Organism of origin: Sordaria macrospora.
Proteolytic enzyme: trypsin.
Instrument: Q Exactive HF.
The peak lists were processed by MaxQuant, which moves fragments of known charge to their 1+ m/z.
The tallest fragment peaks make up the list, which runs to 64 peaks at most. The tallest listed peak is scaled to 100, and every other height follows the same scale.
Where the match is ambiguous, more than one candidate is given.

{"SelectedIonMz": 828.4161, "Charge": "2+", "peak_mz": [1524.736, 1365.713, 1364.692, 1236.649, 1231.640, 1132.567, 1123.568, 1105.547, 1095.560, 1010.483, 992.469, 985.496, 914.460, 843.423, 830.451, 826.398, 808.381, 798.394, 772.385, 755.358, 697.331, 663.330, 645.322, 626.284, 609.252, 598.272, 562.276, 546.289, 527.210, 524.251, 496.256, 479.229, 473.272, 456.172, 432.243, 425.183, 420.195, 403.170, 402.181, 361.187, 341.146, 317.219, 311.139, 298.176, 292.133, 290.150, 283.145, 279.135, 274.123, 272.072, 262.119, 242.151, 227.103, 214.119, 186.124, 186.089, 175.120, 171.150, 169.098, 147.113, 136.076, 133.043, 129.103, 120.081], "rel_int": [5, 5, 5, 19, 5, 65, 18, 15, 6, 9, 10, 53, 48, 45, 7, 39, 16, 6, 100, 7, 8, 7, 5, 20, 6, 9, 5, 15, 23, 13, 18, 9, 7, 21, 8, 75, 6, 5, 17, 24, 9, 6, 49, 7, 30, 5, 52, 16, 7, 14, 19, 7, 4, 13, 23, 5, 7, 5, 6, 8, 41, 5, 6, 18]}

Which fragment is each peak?
  772.385 y7
  425.183 b3
  1132.567 y11
  985.496 y10
  283.145 a2
  311.139 b2
  914.460 y9
  843.423 y8
  136.076 immonium Y
  826.398 y8-NH3
  361.187 FNV internal
  186.124 NV-CO internal
  527.210 PENDA internal
  456.172 PEND internal
  262.119 FN internal
  120.081 immonium F
  496.256 a4
  546.289 y5
  524.251 b4
  214.119 NV internal
  341.146 PEN internal
  432.243 y4
  147.113 y1
  755.358 y7-NH3
  317.219 y3
  169.098 AP internal
  129.103 y1-H2O
  1231.640 y12
  290.150 FAA internal
  227.103 PE internal

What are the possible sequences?
YFNVFAAAPENDAVK, 90%

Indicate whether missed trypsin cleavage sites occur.
None present.

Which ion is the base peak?
The ion observed at m/z 772.385 is y7. It represents the last 7 residues (PENDAVK), charge 1+.